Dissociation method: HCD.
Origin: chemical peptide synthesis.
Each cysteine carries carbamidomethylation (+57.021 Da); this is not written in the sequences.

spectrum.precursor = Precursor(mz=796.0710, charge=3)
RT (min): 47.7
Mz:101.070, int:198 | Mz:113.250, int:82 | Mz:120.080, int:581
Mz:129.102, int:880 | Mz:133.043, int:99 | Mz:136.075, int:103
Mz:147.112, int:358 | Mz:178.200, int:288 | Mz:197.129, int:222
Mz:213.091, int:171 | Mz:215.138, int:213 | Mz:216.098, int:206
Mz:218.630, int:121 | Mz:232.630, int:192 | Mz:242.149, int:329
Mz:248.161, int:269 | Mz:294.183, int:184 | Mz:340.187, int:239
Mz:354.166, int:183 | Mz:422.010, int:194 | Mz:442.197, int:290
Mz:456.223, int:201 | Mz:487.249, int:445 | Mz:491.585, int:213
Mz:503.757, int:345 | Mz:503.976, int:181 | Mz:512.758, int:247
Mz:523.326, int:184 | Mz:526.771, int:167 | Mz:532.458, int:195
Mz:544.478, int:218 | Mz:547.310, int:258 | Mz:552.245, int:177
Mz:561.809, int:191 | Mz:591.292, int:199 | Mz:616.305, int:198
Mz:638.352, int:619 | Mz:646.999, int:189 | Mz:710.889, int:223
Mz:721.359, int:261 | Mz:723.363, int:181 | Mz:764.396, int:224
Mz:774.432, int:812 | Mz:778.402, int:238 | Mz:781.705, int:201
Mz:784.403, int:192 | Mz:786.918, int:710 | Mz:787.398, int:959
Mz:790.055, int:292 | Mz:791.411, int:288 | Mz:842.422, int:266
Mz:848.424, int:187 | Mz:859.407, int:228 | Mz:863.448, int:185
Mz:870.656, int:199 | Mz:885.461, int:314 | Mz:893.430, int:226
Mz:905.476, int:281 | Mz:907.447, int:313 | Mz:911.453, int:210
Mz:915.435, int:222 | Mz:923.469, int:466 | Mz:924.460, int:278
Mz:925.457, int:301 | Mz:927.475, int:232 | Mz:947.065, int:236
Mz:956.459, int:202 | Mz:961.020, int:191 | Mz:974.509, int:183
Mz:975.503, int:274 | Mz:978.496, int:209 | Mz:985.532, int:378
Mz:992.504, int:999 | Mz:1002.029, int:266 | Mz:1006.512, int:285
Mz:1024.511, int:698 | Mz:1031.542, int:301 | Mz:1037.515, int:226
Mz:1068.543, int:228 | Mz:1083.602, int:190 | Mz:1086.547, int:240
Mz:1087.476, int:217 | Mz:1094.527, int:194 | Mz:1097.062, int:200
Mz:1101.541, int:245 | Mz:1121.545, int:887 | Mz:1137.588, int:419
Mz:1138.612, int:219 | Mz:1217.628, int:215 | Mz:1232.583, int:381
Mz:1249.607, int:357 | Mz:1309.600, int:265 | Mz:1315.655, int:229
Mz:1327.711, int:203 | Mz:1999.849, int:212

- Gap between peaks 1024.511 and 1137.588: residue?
  A gap of 113.077 fits leucine or isoleucine (L/I), residue mass 113.084.

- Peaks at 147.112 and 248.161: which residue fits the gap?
  The peaks are 101.049 apart, matching threonine (T) with residue mass 101.048.

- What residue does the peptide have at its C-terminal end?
  Lysine [K].

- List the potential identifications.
  DPSKPIPGMTLQESMNLDALTK, near certain

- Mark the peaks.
  992.504 is y9, 1121.545 is y10, 129.102 is y1-H2O, 774.432 is y7, 1024.511 is b10, 638.352 is b6, 923.469 is b9, 1137.588 is b11, 1232.583 is y11-NH3, 147.112 is y1, 1249.607 is y11, 503.757 is b10-H2O++, 790.055 is precursor-H2O+++, 1006.512 is b10-H2O, 905.476 is y8, 248.161 is y2, 547.310 is y5, 512.758 is b10++, 911.453 is b17-H2O++, 101.070 is imm(Q), 616.305 is y11-H2O++, 523.326 is internal PSKPI, 974.509 is y9-H2O, 723.363 is y13-H2O++